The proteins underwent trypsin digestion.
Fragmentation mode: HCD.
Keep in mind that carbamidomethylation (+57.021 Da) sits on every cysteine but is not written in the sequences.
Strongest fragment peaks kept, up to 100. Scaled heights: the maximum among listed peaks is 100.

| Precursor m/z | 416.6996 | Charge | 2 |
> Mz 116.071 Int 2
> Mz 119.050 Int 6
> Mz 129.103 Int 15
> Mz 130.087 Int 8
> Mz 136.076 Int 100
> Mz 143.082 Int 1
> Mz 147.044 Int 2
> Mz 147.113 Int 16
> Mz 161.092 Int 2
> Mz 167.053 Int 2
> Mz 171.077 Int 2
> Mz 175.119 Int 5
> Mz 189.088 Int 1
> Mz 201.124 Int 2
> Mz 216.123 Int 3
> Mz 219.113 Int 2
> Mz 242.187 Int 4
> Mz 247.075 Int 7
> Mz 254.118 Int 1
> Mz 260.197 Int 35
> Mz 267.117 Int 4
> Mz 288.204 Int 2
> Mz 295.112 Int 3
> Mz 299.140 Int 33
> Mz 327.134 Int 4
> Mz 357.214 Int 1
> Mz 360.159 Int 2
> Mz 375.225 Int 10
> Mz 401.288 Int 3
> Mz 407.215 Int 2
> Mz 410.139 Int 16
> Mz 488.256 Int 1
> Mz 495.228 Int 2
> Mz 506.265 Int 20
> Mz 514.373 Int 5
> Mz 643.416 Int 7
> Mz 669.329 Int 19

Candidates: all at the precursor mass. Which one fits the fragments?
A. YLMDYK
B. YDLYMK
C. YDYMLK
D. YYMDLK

D
b and y ion matches: 2 for A, 2 for B, 3 for C and 6 for D.

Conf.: 0.99
Identified fragments:
m/z 129.103: y(1)-H2O+
m/z 130.087: y(1)-NH3+
m/z 136.076: imm Y
m/z 147.113: y(1)+
m/z 242.187: y(2)-H2O+
m/z 247.075: internal-MD
m/z 260.197: y(2)+
m/z 267.117: internal-YM-CO
m/z 295.112: internal-YM
m/z 299.140: a(2)+
m/z 327.134: b(2)+
m/z 357.214: y(3)-H2O+
m/z 360.159: internal-MDL
m/z 375.225: y(3)+
m/z 410.139: internal-YMD
m/z 488.256: y(4)-H2O+
m/z 506.265: y(4)+
m/z 669.329: y(5)+